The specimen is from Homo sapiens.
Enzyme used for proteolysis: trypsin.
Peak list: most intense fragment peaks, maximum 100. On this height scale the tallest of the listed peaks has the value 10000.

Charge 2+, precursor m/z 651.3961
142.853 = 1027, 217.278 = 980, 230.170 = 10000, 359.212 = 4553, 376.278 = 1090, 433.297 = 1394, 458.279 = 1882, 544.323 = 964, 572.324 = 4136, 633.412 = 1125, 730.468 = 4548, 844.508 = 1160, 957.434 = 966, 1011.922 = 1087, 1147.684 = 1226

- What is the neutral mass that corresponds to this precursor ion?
  By the relation M = (m/z − 1.00728) × 2, M is 1300.778 Da.

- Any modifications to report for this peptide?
  Yes, as follows: a TMT 6/10/11-plex tag on the N-terminus and a TMT 6/10/11-plex tag on K8.

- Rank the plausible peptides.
  1. (+229.16)-EVNPSLGK(+229.16), probability 0.99

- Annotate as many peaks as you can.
  tag ion (230.170), b1 (359.212), y1 (376.278), y2 (433.297), b2 (458.279), a3 (544.323), b3 (572.324), y4 (633.412), y5 (730.468), y6 (844.508)